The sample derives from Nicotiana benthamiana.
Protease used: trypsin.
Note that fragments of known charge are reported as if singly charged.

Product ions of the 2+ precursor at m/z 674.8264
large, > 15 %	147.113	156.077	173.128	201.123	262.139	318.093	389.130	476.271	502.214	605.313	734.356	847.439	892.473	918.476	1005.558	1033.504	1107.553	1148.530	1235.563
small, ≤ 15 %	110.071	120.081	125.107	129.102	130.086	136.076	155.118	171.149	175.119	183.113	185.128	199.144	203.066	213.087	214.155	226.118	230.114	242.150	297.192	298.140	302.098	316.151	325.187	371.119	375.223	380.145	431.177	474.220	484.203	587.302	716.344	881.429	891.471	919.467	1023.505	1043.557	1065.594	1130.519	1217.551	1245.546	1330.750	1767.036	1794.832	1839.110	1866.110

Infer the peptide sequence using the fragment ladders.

With a charge of 2+, the precursor at m/z 674.8264 amounts to 1347.638 Da as a neutral molecule.

y series, reading in from the C-terminus, initial value water plus a proton (19.018):
y1 147.113: +128.095 = K
y2 262.139: +115.026 = D
y3 375.223: +113.084 = L/I
y4 476.271: +101.048 = T
y5 605.313: +129.042 = E
y6 734.356: +129.043 = E
y7 847.439: +113.083 = L/I
y8 918.476: +71.037 = A
y9 1033.504: +115.028 = D
y10 1148.530: +115.026 = D
y11 1235.563: +87.033 = S
MH+ - last y ion: 113.08 = L/I

b ions, from the N-terminus, starting at a proton (1.007):
b2 201.123: +200.116 = a gap that fits L/I + S, or T + V (order open)
b3 316.151: +115.028 = D
b4 431.177: +115.026 = D
b5 502.214: +71.037 = A

The spectrum matches LSDDAIEETLDK, whose calculated mass is 1347.641 Da. The steps do not tell L from I, so the letters chosen there are not shown by the ladders.

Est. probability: 0.99
Peaks accounted for: y1-H2O at 129.102, y1-NH3 at 130.086, y1 at 147.113, a2 at 173.128, b2-H2O at 183.113, int AI at 185.128, b2 at 201.123, int SD at 203.066, y2 at 262.139, b3-H2O at 298.140, int DDA at 302.098, b3 at 316.151, int SDD at 318.093, y3 at 375.223, int SDDA at 389.130, b4 at 431.177, a5 at 474.220, y4 at 476.271, b5-H2O at 484.203, b5 at 502.214, y5-H2O at 587.302, y5 at 605.313, y6-H2O at 716.344, y6 at 734.356, y7 at 847.439, y8 at 918.476, y9 at 1033.504, y10-H2O at 1130.519, y10 at 1148.530, y11-H2O at 1217.551, y11 at 1235.563